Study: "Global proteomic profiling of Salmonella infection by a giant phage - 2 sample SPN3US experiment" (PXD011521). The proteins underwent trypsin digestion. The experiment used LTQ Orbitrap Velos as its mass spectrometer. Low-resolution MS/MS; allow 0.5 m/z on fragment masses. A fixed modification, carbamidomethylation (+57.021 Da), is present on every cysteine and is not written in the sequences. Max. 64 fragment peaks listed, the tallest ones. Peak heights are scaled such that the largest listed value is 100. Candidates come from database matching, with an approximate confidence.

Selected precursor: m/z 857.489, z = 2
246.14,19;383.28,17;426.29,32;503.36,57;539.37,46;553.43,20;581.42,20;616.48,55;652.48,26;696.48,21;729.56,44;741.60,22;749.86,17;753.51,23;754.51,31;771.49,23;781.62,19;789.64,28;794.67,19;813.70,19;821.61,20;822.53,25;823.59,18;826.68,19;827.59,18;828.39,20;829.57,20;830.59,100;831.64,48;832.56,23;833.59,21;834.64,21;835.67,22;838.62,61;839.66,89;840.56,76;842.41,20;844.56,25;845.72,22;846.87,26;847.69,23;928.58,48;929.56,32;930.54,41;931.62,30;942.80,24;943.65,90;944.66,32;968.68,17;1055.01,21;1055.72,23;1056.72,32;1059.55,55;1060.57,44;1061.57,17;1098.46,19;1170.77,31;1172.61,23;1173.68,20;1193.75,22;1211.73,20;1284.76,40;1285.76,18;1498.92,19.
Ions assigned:
mz,ion
503.36,y4
616.48,y5 +L
729.56,y6 +L
830.59,y7 +T
943.65,y8 +L
1056.72,y9 +L
1170.77,y10 +N
1284.76,y11 +N
1498.92,y13 +TL
771.49,b7
1211.73,b11
753.51,b7-H2O
1193.75,b11-H2O
831.64,y7 iso1
944.66,y8 iso1
1285.76,y11 iso1
Rank 1: SQTLNNLLTLLNLEK (prob. 99%)
PTMs: none
Molecular formula: C75H132N20O25
Calculated mass: 1712.9672 Da